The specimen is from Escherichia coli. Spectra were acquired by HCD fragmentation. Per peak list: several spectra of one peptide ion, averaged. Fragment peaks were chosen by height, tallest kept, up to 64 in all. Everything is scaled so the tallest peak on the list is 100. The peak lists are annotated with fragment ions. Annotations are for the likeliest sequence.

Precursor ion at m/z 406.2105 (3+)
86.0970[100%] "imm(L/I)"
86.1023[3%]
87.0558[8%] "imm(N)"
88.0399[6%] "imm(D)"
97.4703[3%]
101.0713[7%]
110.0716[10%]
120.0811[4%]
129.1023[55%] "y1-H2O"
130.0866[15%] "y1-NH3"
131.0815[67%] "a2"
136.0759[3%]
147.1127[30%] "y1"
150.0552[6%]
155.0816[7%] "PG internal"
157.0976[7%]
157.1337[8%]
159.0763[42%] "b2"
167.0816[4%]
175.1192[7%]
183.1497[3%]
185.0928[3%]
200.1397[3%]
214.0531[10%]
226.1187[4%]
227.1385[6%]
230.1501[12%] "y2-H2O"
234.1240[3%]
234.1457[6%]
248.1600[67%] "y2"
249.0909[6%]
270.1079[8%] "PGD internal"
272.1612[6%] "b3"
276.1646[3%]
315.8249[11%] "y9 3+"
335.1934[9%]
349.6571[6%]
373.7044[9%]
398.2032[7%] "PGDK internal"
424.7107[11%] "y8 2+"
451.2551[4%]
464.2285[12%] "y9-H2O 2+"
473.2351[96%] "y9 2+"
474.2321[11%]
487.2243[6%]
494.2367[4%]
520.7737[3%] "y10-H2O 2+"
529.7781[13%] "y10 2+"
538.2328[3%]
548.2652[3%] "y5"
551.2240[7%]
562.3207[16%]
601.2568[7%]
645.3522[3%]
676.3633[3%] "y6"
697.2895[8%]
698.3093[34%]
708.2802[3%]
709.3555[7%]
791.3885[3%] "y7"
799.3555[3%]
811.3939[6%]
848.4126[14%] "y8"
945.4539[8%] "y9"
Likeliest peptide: SALPGDKNADTK
Est. probability: 99%
Also possible: none
Elemental formula: C50H85N15O20
Theoretical neutral mass: 1215.6095 Da
Explained intensity: 71%
Bonds covered: 8 of 11
Protein: Glycine betaine/proline betaine-binding periplasmic protein (proX, P0AFM2)
Order not shown by the fragments: S1-A2, N8-D10